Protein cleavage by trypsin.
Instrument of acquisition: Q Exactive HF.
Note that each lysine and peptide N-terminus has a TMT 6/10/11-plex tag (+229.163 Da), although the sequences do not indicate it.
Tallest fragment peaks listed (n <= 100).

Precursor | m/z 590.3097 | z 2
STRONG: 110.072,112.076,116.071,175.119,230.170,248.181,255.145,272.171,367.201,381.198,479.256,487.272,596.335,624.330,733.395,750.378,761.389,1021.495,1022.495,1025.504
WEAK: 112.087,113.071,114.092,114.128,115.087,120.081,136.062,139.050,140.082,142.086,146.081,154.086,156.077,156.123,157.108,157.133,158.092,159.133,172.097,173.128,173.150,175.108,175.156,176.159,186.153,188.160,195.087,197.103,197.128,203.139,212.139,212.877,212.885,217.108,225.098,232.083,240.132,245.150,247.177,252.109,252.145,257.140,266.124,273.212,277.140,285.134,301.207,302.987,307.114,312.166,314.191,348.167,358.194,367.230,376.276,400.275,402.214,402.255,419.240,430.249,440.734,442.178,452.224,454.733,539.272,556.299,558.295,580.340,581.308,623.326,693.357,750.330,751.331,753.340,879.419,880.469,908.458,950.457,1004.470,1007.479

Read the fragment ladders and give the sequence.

The neutral mass calculated from the precursor m/z 590.3097 and charge 2+ is 1178.605 Da.

We read the y series from the C-terminus, starting from water plus a proton (19.018):
y1 175.119: +156.101 = R
y2 272.171: +97.052 = P
y3 419.240: +147.069 = F
y4 556.299: +137.059 = H
y5 693.357: +137.058 = H
y6 750.378: +57.021 = G
y7 879.419: +129.041 = E
Subtract the last y ion from the whole peptide (MH+): 300.19 = A with the terminal +229.16

b ladder (N-terminus first), start = proton (1.007):
b1 301.207: +300.200 = A with the terminal +229.16
b2 430.249: +129.042 = E
b3 487.272: +57.023 = G
b4 624.330: +137.058 = H
b5 761.389: +137.059 = H
b6 908.458: +147.069 = F
Taking water and the last b ion from MH+ leaves 253.14 = possibly P + R (order not shown)

The spectrum is assigned to AEGHHFPR, calculated mass 1178.615 Da.

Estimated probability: 99%
Annotation:
110.072,imm H
112.087,imm R-NH3
120.081,imm F
157.108,y1-H2O
158.092,y1-NH3
175.119,y1
230.170,intact tag
255.145,y2-NH3
272.171,y2
273.212,a1
301.207,b1
381.198,b5++
402.214,y3-NH3
402.255,a2
419.240,y3
430.249,b2
454.733,b6++
487.272,b3
539.272,y4-NH3
556.299,y4
581.308,prec-H2O++
596.335,a4
624.330,b4
693.357,y5
733.395,a5
750.378,y6
761.389,b5
879.419,y7
908.458,b6